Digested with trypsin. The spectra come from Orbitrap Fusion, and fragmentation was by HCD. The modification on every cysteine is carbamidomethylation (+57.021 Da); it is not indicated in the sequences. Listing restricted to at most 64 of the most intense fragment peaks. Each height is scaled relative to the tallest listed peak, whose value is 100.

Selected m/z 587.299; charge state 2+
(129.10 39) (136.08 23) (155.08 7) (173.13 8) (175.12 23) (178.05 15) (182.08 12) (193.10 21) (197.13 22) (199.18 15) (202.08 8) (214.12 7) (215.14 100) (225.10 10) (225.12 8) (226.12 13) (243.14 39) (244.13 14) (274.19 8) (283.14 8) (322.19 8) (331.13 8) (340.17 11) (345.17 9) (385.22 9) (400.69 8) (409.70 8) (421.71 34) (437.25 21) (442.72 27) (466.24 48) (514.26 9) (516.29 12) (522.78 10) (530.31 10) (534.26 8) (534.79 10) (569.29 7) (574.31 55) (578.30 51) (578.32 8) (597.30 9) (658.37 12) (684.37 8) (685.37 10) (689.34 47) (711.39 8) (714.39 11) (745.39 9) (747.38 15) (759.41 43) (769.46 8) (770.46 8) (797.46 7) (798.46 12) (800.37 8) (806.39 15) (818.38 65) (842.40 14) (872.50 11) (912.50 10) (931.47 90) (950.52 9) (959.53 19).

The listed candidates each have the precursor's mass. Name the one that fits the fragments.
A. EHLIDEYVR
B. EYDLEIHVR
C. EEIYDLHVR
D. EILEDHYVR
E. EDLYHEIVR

Choice D, EILEDHYVR. Matched b and y ions by option: 4 for A, 3 for B, 3 for C, 12 for D and 3 for E.

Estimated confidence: 99%
Peaks accounted for: {"immonium Y": 136.08, "y1": 175.12, "a2": 215.14, "b2-H2O": 225.12, "b2": 243.14, "y2": 274.19, "y5²⁺": 345.17, "y6-H2O²⁺": 400.69, "y6²⁺": 409.70, "y3": 437.25, "y7²⁺": 466.24, "y8-NH3²⁺": 514.26, "y8²⁺": 522.78, "y4": 574.31, "parent-H2O²⁺": 578.30, "y5": 689.34, "y6-H2O": 800.37, "y6": 818.38, "y7": 931.47}